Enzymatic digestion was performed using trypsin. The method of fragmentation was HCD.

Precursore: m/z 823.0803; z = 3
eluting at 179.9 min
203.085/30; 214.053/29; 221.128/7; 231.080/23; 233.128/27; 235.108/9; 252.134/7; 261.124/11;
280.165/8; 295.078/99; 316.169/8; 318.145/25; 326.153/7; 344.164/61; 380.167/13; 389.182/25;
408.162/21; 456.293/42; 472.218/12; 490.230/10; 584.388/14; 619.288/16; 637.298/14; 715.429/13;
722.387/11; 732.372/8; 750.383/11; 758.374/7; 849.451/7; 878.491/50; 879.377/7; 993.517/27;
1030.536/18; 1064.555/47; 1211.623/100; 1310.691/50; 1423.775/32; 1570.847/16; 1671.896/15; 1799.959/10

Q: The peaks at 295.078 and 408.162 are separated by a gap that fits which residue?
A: They sit 113.084 apart, and that matches leucine or isoleucine (L/I) (residue mass 113.084).

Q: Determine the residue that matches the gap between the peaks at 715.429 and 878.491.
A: The match is tyrosine (Y): gap 163.062, residue mass 163.063.

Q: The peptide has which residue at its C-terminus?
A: Arginine, R.

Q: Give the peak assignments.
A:
ion	m/z
y4	456.293
y5 +K	584.388
y6 +M	715.429
y7 +Y	878.491
y8 +D	993.517
y9 +A	1064.555
y10 +F	1211.623
y11 +V	1310.691
y12 +L	1423.775
y13 +F	1570.847
y14 +T	1671.896
y16 +GA	1799.959
y18^2+ +PY	1030.536
b2 +M(ox)M(ox)	295.078
b3 +I	408.162
b2-CH4SO	231.080
b3-CH4SO	344.164
b8-H2O	879.377
a3	380.167
int PY-CO	233.128
int PY	261.124
int PYG	318.145
int PYGA	389.182
int PYGAT	490.230
int PYGATF	637.298

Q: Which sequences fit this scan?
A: {"M(ox)M(ox)IPYGATFLVFADYMKPALR": 0.99}

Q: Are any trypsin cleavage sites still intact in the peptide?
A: Missed sites: 0.

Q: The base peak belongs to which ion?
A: The identity of the m/z 1211.623 peak is y10: the last 10 residues (FADYMKPALR), charge 1+.